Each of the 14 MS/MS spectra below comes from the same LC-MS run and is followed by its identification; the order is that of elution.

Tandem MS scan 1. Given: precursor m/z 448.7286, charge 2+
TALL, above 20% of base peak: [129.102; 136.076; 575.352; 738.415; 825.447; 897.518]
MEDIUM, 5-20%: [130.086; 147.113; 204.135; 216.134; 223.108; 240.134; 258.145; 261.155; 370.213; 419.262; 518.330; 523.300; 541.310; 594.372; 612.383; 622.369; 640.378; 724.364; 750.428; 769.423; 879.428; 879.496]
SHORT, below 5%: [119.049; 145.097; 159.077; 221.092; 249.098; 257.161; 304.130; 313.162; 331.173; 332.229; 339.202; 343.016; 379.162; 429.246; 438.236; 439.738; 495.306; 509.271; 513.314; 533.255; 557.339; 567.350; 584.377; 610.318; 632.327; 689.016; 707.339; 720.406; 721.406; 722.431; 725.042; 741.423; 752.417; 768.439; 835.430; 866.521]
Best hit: ATNTAGYAK
Confidence: 0.90
Competing matches: none
PTMs: none
Precursor mass error: +3.0 ppm
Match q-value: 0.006
Organism: Homo sapiens
Neutral mass: 895.443 Da
Order taken from the database: A1-T2, G6-A8
Ion assignments:
ion	m/z
y1	147.113
y4	438.236
y5	509.271
y6	610.318
y7	724.364
y1-H2O	129.102
y1-NH3	130.086
y7-NH3	707.339
a2	145.097
Y immonium	136.076
Likely co-fragmented peptide: ASYGVSKGK (2+), giving b2 159.077, y2 204.135, y3 332.229, b4 379.162, y4 419.262, y5 518.330, y6 575.352, y7 738.415, y8 825.447

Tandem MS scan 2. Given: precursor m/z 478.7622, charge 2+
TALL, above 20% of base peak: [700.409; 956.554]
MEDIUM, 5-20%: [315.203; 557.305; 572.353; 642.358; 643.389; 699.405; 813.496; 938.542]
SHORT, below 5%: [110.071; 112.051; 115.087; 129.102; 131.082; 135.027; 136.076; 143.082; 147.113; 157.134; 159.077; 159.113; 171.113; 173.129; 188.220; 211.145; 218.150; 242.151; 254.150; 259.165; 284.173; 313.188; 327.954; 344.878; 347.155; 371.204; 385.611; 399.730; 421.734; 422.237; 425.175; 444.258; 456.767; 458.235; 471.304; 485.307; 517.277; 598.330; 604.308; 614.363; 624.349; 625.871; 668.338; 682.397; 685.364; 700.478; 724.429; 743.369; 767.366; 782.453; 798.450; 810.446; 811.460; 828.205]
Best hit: ASLQVSSHK
Confidence: 0.90
Competing matches: none
PTMs: none
Precursor mass error: +1.2 ppm
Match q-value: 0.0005
Organism: Homo sapiens
Neutral mass: 955.510 Da
Order taken from the database: A1-S2
Ion assignments:
ion	m/z
y1	147.113
y2	284.173
y3	371.204
y4	458.235
y5	557.305
y6	685.364
y7	798.450
y7²⁺	399.730
b2	159.077
y1-H2O	129.102
y6-NH3	668.338
b3-H2O	254.150
a2	131.082
H immonium	110.071
Likely co-fragmented peptide: AAIGATPRAK (2+), giving b2 143.082, y2 218.150, b4 313.188, y4 471.304, y5 572.353, y6 643.389, y7 700.409, y8 813.496

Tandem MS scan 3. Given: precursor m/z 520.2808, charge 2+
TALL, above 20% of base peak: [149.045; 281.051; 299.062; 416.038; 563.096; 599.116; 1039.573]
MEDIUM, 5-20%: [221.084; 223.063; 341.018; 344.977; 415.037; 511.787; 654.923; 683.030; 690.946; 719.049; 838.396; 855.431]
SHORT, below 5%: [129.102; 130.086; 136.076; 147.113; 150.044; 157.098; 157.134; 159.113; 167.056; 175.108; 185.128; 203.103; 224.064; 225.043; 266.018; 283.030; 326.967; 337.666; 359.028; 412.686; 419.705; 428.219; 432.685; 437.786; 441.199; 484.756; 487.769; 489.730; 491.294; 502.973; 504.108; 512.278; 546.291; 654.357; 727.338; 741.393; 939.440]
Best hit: AINSYTRSK
Confidence: 0.90
Competing matches: none
PTMs: none
Precursor mass error: +1.2 ppm
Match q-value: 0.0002
Organism: Homo sapiens
Neutral mass: 1038.547 Da
Order taken from the database: T6-S8
Ion assignments:
ion	m/z
y1	147.113
y4	491.294
y5	654.357
y6	741.393
y7	855.431
y7²⁺	428.219
y8²⁺	484.756
b2	185.128
y1-H2O	129.102
y1-NH3	130.086
y7-NH3²⁺	419.705
a2	157.134
Y immonium	136.076

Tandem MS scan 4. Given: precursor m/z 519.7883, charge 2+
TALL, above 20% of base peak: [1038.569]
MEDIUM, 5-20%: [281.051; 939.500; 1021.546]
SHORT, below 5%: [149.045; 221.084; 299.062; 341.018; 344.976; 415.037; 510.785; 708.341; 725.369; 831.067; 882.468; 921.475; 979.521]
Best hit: RPEEGRPVV
Confidence: 0.90
Competing matches: none
PTMs: none
Precursor mass error: +0.2 ppm
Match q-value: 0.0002
Organism: Homo sapiens
Neutral mass: 1037.562 Da
Order taken from the database: P2-R6, P7-V8
Ion assignments:
ion	m/z
y8	882.468
b6	725.369
b8	921.475
b6-NH3	708.341
precursor-H2O²⁺	510.785
precursor	1038.569

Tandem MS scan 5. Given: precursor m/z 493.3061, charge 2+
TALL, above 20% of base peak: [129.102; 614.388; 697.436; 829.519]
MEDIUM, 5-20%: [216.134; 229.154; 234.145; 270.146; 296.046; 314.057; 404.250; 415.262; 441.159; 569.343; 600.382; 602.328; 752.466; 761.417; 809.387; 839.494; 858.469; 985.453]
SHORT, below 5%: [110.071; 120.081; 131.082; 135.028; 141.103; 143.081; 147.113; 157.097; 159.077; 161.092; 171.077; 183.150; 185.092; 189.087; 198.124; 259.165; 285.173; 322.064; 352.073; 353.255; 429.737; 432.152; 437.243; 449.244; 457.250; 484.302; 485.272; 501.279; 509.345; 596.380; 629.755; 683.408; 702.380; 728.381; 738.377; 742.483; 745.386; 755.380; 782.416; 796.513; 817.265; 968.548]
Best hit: GVSKPIGISK
Confidence: 0.99
Competing matches: none
PTMs: none
Precursor mass error: +0.9 ppm
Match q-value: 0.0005
Organism: Homo sapiens
Neutral mass: 984.598 Da
Order taken from the database: G1-V2, P5-I6, G7-I8
Ion assignments:
ion	m/z
y1	147.113
y2	234.145
y4	404.250
y6	614.388
y7	742.483
y8	829.519
y8²⁺	415.262
b2	157.097
b8	752.466
b9	839.494
y6-H2O	596.380
a2	129.102
a3	216.134
precursor-H2O²⁺	484.302

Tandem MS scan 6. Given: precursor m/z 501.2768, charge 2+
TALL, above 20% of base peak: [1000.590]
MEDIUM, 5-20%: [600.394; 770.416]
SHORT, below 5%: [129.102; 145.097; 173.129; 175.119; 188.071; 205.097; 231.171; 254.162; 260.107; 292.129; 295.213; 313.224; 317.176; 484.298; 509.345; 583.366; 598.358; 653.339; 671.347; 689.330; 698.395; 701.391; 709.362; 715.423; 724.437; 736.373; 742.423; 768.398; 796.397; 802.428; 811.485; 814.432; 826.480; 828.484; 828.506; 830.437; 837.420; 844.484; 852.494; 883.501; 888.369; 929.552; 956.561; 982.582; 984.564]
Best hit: KAIPVSQQM
Confidence: 0.90
Competing matches: none
PTMs: none
Precursor mass error: +1.5 ppm
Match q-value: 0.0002
Organism: Homo sapiens
Neutral mass: 1000.539 Da
Order taken from the database: K1-I3, P4-V5, S6-Q7
Ion assignments:
ion	m/z
y6	689.330
b3	313.224
b5	509.345
b7	724.437
b8	852.494
y2-H2O	260.107
b3-H2O	295.213
Likely co-fragmented peptide: ATLDVAVRR (2+), giving y1 175.119, y5 600.394, y6 715.423, b8 826.480, y7 828.506, y8 929.552

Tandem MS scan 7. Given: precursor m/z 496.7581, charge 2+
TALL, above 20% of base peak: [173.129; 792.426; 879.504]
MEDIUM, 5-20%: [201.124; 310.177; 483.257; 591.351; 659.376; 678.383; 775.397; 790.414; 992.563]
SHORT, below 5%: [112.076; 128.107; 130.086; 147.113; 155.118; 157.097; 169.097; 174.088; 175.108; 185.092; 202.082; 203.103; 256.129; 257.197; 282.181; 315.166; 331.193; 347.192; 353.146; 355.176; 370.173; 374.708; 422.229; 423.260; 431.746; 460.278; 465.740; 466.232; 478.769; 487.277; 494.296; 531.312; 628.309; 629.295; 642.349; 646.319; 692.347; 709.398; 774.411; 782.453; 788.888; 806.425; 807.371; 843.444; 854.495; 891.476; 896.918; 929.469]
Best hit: TTMQALAEK
Confidence: 0.90
Competing matches: none
PTMs: none
Precursor mass error: +0.8 ppm
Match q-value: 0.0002
Organism: Homo sapiens
Neutral mass: 991.502 Da
Order taken from the database: A7-E8
Ion assignments:
ion	m/z
y1	147.113
y3	347.192
y4	460.278
y5	531.312
y6	659.376
y7	790.414
y8	891.476
b2	203.103
b6	646.319
y1-NH3	130.086
y6-NH3	642.349
b2-H2O	185.092
b6-H2O	628.309
b6-NH3	629.295
a2	175.108
Likely co-fragmented peptide: TVNSPAIYK (2+), giving b2 201.124, y2 310.177, b3 315.166, y3 423.260, y4 494.296, y5 591.351, y6 678.383, y7 792.426

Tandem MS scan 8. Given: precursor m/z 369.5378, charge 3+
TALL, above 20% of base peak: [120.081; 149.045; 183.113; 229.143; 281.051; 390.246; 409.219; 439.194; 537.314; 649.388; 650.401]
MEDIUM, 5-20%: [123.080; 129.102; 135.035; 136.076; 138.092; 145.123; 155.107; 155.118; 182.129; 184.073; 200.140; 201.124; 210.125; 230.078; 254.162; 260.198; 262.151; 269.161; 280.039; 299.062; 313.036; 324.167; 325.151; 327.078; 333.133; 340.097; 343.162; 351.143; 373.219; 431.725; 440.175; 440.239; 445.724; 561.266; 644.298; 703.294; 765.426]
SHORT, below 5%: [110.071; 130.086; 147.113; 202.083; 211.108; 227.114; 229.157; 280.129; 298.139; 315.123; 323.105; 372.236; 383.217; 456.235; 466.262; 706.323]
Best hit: QVNDLFSRK
Confidence: 0.99
Competing matches: none
PTMs: none
Precursor mass error: +3.2 ppm
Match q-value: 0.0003
Neutral mass: 1105.592 Da
Order taken from the database: Q1-V2, S7-R8
Ion assignments:
ion	m/z
y1	147.113
y3	390.246
y4	537.314
y4²⁺	269.161
y5	650.401
y6	765.426
y6²⁺	383.217
y7²⁺	440.239
y1-H2O	129.102
y1-NH3	130.086
y3-H2O	372.236
y3-NH3	373.219
y7-NH3²⁺	431.725
b2-H2O	210.125
b2-NH3	211.108
b3-H2O	324.167
b3-NH3	325.151
b4-H2O	439.194
b4-NH3	440.175
a2	200.140
internal ND-CO	202.083
internal ND	230.078
internal NDL	343.162
F immonium	120.081

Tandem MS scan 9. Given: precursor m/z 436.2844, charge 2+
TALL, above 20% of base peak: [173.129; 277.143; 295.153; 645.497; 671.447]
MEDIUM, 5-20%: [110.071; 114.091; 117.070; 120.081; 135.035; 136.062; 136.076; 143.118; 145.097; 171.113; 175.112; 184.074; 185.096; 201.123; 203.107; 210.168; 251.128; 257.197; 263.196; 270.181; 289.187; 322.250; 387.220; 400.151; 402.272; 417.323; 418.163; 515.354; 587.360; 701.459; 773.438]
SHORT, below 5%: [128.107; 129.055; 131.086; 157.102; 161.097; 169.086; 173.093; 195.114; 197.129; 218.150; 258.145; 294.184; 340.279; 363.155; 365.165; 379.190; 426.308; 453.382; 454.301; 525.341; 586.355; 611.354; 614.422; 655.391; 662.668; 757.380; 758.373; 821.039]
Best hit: TVGVLLAAK
Confidence: 0.99
Competing matches: none
PTMs: none
Precursor mass error: +0.5 ppm
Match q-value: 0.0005
Organism: Homo sapiens
Neutral mass: 870.554 Da
Order taken from the database: T1-V2, A8-K9
Ion assignments:
ion	m/z
y2	218.150
y3	289.187
y4	402.272
y5	515.354
y6	614.422
y7	671.447
b2	201.123
b3	258.145
a2	173.129
internal GVL	270.181

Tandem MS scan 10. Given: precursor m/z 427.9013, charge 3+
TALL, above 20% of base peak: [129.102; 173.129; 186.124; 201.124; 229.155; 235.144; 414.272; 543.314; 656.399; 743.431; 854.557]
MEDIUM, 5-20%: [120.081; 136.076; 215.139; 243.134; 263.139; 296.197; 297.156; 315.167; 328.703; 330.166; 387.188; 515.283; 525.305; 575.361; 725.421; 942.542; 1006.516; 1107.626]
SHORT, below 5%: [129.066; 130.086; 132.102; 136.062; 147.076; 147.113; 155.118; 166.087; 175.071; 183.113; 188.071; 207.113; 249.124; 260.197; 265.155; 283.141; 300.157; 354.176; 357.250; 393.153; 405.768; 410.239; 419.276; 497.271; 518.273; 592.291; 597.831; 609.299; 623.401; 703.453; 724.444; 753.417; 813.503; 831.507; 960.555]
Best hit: SSFEQKAMLLK
Confidence: 0.90
Competing matches: none
PTMs: none
Precursor mass error: +1.7 ppm
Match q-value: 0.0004
Organism: Homo sapiens
Neutral mass: 1280.682 Da
Order taken from the database: A7-L9
Ion assignments:
ion	m/z
y1	147.113
y2	260.197
y5	575.361
y6	703.453
y7	831.507
y8	960.555
y9	1107.626
y10²⁺	597.831
b2	175.071
b6²⁺	354.176
y1-H2O	129.102
y1-NH3	130.086
y8-H2O	942.542
a2	147.076
F immonium	120.081

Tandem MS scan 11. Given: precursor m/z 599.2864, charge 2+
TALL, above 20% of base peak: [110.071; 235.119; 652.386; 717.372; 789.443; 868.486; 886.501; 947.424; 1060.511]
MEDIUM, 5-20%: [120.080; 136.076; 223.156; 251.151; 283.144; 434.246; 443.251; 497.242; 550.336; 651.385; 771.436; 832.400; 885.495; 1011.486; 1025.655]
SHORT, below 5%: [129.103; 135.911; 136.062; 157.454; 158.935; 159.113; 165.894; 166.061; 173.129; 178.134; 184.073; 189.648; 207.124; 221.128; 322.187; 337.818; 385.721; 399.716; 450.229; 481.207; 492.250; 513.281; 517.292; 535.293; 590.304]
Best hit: HLDDIRQDW
Confidence: 0.99
Competing matches: none
PTMs: none
Precursor mass error: +0.7 ppm
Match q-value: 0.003
Organism: Homo sapiens
Neutral mass: 1196.558 Da
Order taken from the database: I5-D8
Ion assignments:
ion	m/z
y5	717.372
y6	832.400
y7	947.424
y8	1060.511
b2	251.151
b4	481.207
b8²⁺	497.242
a2	223.156
internal DIRQ	513.281
H immonium	110.071

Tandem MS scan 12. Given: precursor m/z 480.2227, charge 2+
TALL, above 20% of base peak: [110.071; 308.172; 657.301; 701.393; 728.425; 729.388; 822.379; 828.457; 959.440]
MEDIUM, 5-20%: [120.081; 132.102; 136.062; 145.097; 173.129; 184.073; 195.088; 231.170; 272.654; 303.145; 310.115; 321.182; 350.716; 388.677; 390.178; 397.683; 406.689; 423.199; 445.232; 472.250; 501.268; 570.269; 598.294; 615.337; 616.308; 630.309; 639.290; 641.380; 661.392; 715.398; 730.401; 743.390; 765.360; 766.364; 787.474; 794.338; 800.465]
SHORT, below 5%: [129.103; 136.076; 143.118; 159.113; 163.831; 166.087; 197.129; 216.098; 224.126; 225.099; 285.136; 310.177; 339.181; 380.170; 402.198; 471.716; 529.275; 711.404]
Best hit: HGDIFSHF
Confidence: 0.99
Competing matches: none
PTMs: none
Precursor mass error: +1.2 ppm
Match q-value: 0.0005
Organism: Homo sapiens
Neutral mass: 958.431 Da
Order taken from the database: none
Ion assignments:
ion	m/z
y1	166.087
y2	303.145
y3	390.178
y6	765.360
y7	822.379
b2	195.088
b3	310.115
b4	423.199
b5	570.269
b6	657.301
b7²⁺	397.683
y2-H2O	285.136
b6-H2O	639.290
b7-H2O²⁺	388.677
precursor	959.440
H immonium	110.071
F immonium	120.081

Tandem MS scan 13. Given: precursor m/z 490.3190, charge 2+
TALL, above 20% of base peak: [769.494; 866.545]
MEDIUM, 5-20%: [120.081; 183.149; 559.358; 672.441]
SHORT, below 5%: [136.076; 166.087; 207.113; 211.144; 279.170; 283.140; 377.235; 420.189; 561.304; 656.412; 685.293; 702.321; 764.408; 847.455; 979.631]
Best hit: LPPIARVTL
Confidence: 0.98
Competing matches: none
PTMs: none
Precursor mass error: +0.9 ppm
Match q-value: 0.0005
Organism: Homo sapiens
Neutral mass: 978.623 Da
Order taken from the database: A5-L9
Ion assignments:
ion	m/z
y5	559.358
y6	672.441
y7	769.494
y8	866.545
b2	211.144
a2	183.149
precursor	979.631

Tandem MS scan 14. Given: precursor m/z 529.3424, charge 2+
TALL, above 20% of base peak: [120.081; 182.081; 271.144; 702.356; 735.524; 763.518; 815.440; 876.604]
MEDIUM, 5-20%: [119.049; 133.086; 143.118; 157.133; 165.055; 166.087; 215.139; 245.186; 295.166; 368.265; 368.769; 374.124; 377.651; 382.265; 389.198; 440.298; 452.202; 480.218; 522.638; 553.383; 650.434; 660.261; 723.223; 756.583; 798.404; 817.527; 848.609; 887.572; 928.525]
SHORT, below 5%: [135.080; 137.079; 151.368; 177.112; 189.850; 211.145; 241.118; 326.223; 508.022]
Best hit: AVLRIPILY
Confidence: 0.99
Competing matches: none
PTMs: none
Precursor mass error: +0.7 ppm
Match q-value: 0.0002
Organism: Homo sapiens
Neutral mass: 1056.670 Da
Order taken from the database: A1-V2, L3-R4
Ion assignments:
ion	m/z
y1	182.081
y2	295.166
y7	887.572
b4	440.298
b5	553.383
b6	650.434
b7	763.518
b7²⁺	382.265
b8	876.604
a2	143.118
a7	735.524
a8	848.609
internal IP	211.145

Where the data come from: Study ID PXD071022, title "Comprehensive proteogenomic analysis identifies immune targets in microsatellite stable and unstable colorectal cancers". Taxon: Homo sapiens. Sample conditions: material: primary tumor tissue (colon); clinical group: gastrointestinal stromal tumor; extract: HLA class I peptides (W6/32 immunoprecipitation). Note that the peptides were measured with no protease digestion. Instrument for these spectra: Orbitrap Ascend.